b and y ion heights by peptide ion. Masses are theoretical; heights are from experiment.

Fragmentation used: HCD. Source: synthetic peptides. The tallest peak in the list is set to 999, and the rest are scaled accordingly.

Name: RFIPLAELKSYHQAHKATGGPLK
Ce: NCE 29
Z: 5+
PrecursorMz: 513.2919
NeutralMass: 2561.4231
data:
- [147.113, 203, "y1"]
- [257.660, 152, "b4 2+"]
- [260.197, 51, "y2"]
- [304.177, 85, "b2"]
- [357.250, 34, "y3"]
- [386.240, 34, "y8 2+"]
- [417.261, 999, "b3"]
- [454.769, 34, "y9 2+"]
- [471.293, 68, "y5"]
- [485.942, 34, "b12 3+"]
- [490.288, 85, "y10 2+"]
- [498.932, 51, "y14 3+"]
- [528.628, 51, "b13 3+"]
- [541.630, 102, "y15 3+"]
- [552.307, 68, "b14 3+"]
- [554.317, 85, "y11 2+"]
- [572.340, 135, "y6"]
- [579.325, 220, "y16 3+"]
- [622.339, 152, "y17 3+"]
- [622.847, 68, "y12 2+"]
- [627.398, 220, "b5"]
- [640.692, 85, "b16 3+"]
- [643.377, 119, "y7"]
- [646.018, 762, "y18 3+"]
- [664.371, 68, "b17 3+"]
- [683.713, 119, "y19 3+"]
- [698.435, 68, "b6"]
- [704.378, 34, "y13 2+"]
- [716.064, 85, "y20 3+"]
- [717.060, 17, "b19 3+"]
- [728.409, 102, "b12 2+"]
- [736.068, 135, "b20 3+"]
- [747.894, 152, "y14 2+"]
- [771.472, 34, "y8"]
- [811.942, 85, "y15 2+"]
- [827.477, 68, "b7"]
- [868.484, 51, "y16 2+"]

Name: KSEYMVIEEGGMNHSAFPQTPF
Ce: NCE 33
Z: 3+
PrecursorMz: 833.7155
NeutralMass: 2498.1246
data:
- [166.086, 120, "y1"]
- [216.134, 20, "b2"]
- [263.139, 999, "y2"]
- [345.177, 40, "b3"]
- [364.187, 100, "y3"]
- [508.240, 20, "b4"]
- [555.263, 10, "b9 2+"]
- [589.298, 40, "y5"]
- [639.281, 50, "b5"]
- [738.349, 80, "b6"]
- [803.355, 30, "b14 2+"]
- [846.871, 50, "b15 2+"]
- [851.433, 40, "b7"]
- [882.390, 60, "b16 2+"]
- [955.924, 60, "b17 2+"]
- [980.476, 20, "b8"]
- [1109.518, 10, "b9"]

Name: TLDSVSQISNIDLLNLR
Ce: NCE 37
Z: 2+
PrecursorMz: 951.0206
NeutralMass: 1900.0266
data:
- [175.119, 280, "y1"]
- [215.139, 529, "b2"]
- [288.203, 120, "y2"]
- [330.166, 330, "b3"]
- [402.246, 240, "y3"]
- [417.198, 190, "b4"]
- [515.330, 180, "y4"]
- [516.266, 50, "b5"]
- [603.298, 20, "b6"]
- [628.414, 999, "y5"]
- [731.357, 20, "b7"]
- [743.441, 340, "y6"]
- [844.441, 10, "b8"]
- [856.525, 140, "y7"]
- [970.568, 200, "y8"]
- [1057.600, 989, "y9"]
- [1170.684, 470, "y10"]
- [1298.743, 190, "y11"]
- [1385.775, 729, "y12"]
- [1484.843, 70, "y13"]
- [1571.875, 50, "y14"]
- [1686.902, 40, "y15"]

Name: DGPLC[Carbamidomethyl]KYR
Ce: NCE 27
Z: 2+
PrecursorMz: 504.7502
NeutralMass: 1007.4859
data:
- [173.056, 10, "b2"]
- [175.119, 40, "y1"]
- [270.108, 60, "b3"]
- [338.182, 40, "y2"]
- [383.193, 10, "b4"]
- [418.726, 320, "y6 2+"]
- [447.237, 999, "y7 2+"]
- [466.277, 60, "y3"]
- [543.223, 20, "b5"]
- [626.308, 140, "y4"]
- [739.392, 50, "y5"]
- [834.381, 10, "b7"]
- [836.445, 20, "y6"]

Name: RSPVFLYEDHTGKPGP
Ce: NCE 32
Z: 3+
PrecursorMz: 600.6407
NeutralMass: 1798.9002
data:
- [116.071, 509, "y1"]
- [173.092, 290, "y2"]
- [244.140, 60, "b2"]
- [270.145, 999, "y3"]
- [294.169, 30, "b5 2+"]
- [347.188, 410, "y7 2+"]
- [350.711, 80, "b6 2+"]
- [398.240, 50, "y4"]
- [404.701, 240, "y8 2+"]
- [432.242, 30, "b7 2+"]
- [440.262, 380, "b4"]
- [455.261, 290, "y5"]
- [469.222, 90, "y9 2+"]
- [496.764, 10, "b8 2+"]
- [550.754, 200, "y10 2+"]
- [556.309, 470, "y6"]
- [587.330, 799, "b5"]
- [607.296, 60, "y11 2+"]
- [622.807, 280, "b10 2+"]
- [673.330, 200, "b11 2+"]
- [680.830, 60, "y12 2+"]
- [693.368, 230, "y7"]
- [700.414, 789, "b6"]
- [701.841, 90, "b12 2+"]
- [765.889, 480, "b13 2+"]
- [778.891, 30, "y14 2+"]
- [808.395, 160, "y8"]
- [814.415, 40, "b14 2+"]
- [822.407, 40, "y15 2+"]
- [842.926, 160, "b15 2+"]
- [863.477, 250, "b7"]
- [937.437, 160, "y9"]
- [992.520, 220, "b8"]
- [1100.501, 120, "y10"]
- [1107.547, 549, "b9"]
- [1244.606, 30, "b10"]

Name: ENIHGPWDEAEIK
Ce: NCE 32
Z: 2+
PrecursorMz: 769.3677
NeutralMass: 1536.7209
data:
- [147.113, 579, "y1"]
- [244.093, 599, "b2"]
- [260.197, 599, "y2"]
- [357.177, 90, "b3"]
- [389.239, 80, "y3"]
- [460.277, 170, "y4"]
- [475.212, 40, "b8 2+"]
- [494.236, 380, "b4"]
- [539.733, 90, "b9 2+"]
- [551.257, 240, "b5"]
- [575.252, 90, "b10 2+"]
- [589.319, 230, "y5"]
- [591.283, 729, "y10 2+"]
- [639.773, 30, "b11 2+"]
- [647.825, 90, "y11 2+"]
- [704.346, 120, "y6"]
- [704.846, 50, "y12 2+"]
- [834.389, 50, "b7"]
- [890.425, 30, "y7"]
- [949.416, 150, "b8"]
- [987.478, 410, "y8"]
- [1044.500, 999, "y9"]
- [1078.459, 110, "b9"]
- [1149.496, 160, "b10"]
- [1181.559, 330, "y10"]
- [1278.539, 360, "b11"]
- [1294.643, 20, "y11"]
- [1391.623, 60, "b12"]

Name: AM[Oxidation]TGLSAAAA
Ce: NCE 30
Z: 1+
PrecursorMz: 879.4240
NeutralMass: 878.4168
data:
- [219.080, 420, "b2"]
- [320.127, 350, "b3"]
- [377.149, 999, "b4"]
- [490.233, 679, "b5"]
- [577.265, 300, "b6"]
- [648.302, 420, "b7"]
- [661.352, 170, "y8"]
- [719.339, 460, "b8"]
- [790.376, 270, "b9"]

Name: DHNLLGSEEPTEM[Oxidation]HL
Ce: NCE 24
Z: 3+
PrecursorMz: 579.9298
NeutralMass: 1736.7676
data:
- [132.102, 70, "y1"]
- [253.093, 50, "b2"]
- [269.161, 30, "y2"]
- [323.647, 20, "y5 2+"]
- [367.136, 70, "b3"]
- [369.182, 40, "b7 2+"]
- [372.173, 999, "y6 2+"]
- [416.196, 60, "y3"]
- [433.704, 60, "b8 2+"]
- [436.695, 30, "y7 2+"]
- [480.220, 260, "b4"]
- [498.225, 70, "b9 2+"]
- [501.216, 20, "y8 2+"]
- [545.239, 50, "y4"]
- [593.304, 320, "b5"]
- [646.286, 110, "y5"]
- [650.326, 210, "b6"]
- [737.358, 130, "b7"]
- [743.339, 949, "y6"]
- [866.400, 260, "b8"]
- [872.382, 60, "y7"]
- [995.443, 250, "b9"]

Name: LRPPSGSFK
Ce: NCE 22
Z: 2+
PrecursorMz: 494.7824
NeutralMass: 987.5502
data:
- [147.113, 310, "y1"]
- [270.192, 679, "b2"]
- [294.181, 140, "y2"]
- [360.190, 60, "y7 2+"]
- [381.213, 50, "y3"]
- [421.730, 40, "b8 2+"]
- [438.235, 110, "y4"]
- [608.352, 30, "b6"]
- [695.383, 250, "b7"]
- [719.372, 999, "y7"]
- [842.452, 559, "b8"]

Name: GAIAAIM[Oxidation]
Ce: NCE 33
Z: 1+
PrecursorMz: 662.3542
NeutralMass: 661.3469
data:
- [166.053, 969, "y1"]
- [242.150, 430, "b3"]
- [279.137, 919, "y2"]
- [313.187, 599, "b4"]
- [350.174, 230, "y3"]
- [384.224, 999, "b5"]
- [421.212, 160, "y4"]
- [497.308, 70, "b6"]
- [534.296, 30, "y5"]

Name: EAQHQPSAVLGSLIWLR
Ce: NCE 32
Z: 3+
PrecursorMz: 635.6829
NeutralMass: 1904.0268
data:
- [175.119, 110, "y1"]
- [288.203, 50, "y2"]
- [294.187, 20, "y4 2+"]
- [425.196, 100, "b8 2+"]
- [466.204, 50, "b4"]
- [474.282, 250, "y3"]
- [474.730, 80, "b9 2+"]
- [531.272, 30, "b10 2+"]
- [559.783, 20, "b11 2+"]
- [587.366, 370, "y4"]
- [594.263, 210, "b5"]
- [700.450, 110, "y5"]
- [778.348, 30, "b7"]
- [787.482, 240, "y6"]
- [844.504, 999, "y7"]
- [849.385, 300, "b8"]
- [948.453, 310, "b9"]
- [957.588, 360, "y8"]
- [1056.656, 40, "y9"]
- [1061.537, 20, "b10"]
- [1118.559, 20, "b11"]

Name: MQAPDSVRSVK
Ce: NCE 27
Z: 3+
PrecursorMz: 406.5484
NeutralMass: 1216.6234
data:
- [147.113, 150, "y1"]
- [260.106, 250, "b2"]
- [331.143, 50, "b3"]
- [333.213, 10, "y3"]
- [338.211, 150, "y6 2+"]
- [395.725, 60, "y7 2+"]
- [444.251, 999, "y8 2+"]
- [479.769, 829, "y9 2+"]
- [489.314, 30, "y4"]
- [543.799, 100, "y10 2+"]
- [588.383, 40, "y5"]
- [675.415, 140, "y6"]
- [790.442, 170, "y7"]
- [887.495, 230, "y8"]

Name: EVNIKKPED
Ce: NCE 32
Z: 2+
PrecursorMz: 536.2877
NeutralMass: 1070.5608
data:
- [229.118, 380, "b2"]
- [343.161, 529, "b3"]
- [360.140, 999, "y3"]
- [365.211, 210, "y6 2+"]
- [422.232, 969, "y7 2+"]
- [469.769, 250, "b8 2+"]
- [471.766, 460, "y8 2+"]
- [488.235, 909, "y4"]
- [616.330, 919, "y5"]
- [729.414, 400, "y6"]
- [843.457, 669, "y7"]